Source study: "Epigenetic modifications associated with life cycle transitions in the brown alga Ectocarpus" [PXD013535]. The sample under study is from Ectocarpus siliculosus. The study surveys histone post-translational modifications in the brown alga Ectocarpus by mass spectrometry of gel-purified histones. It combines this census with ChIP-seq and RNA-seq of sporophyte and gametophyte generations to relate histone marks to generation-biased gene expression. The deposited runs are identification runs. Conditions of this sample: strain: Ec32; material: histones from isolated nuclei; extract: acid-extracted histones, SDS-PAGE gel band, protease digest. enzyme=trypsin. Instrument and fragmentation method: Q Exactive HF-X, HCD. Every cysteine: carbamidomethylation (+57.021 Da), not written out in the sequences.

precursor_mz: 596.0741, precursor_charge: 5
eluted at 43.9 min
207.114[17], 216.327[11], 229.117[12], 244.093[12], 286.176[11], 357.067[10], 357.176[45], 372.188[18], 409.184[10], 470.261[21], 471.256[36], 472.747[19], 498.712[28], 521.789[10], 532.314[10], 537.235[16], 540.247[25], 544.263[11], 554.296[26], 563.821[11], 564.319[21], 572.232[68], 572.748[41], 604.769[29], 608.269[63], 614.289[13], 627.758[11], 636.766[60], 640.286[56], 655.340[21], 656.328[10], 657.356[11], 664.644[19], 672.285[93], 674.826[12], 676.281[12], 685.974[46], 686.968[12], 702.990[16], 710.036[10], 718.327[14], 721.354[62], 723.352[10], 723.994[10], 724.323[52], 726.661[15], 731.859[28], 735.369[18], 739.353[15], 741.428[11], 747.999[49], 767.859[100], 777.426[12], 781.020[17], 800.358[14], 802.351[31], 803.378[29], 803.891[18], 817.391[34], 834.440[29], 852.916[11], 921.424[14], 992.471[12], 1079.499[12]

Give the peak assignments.
244.09 int AGD, 372.19 b4+, 409.18 y3+, 471.26 b5+, 498.71 y8++, 554.30 b6-H2O+, 604.77 y10-CH4SO++, 627.76 y10-H2O++, 636.77 y10++, 640.29 y11-CH4SO++, 672.29 y11++, 674.83 b13++, 685.97 y18+++, 724.32 y19+++, 735.37 b7+, 739.35 b14++, 748.00 y20+++, 767.86 b15++, 802.35 y21+++, 817.39 b16++, 852.92 b17++, 921.42 b9+

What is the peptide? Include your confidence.
KAGDVTYADVRGDEGVAEFSNRDDM(ox)SR (0.99)
Likely also present: LDQLIADM(ox)AGK (2+, m/z 595.81): 229.12 b2+, 357.18 b3+, 470.26 b4+, 537.24 y5+, 608.27 y6+, 721.35 y7+, 834.44 y8+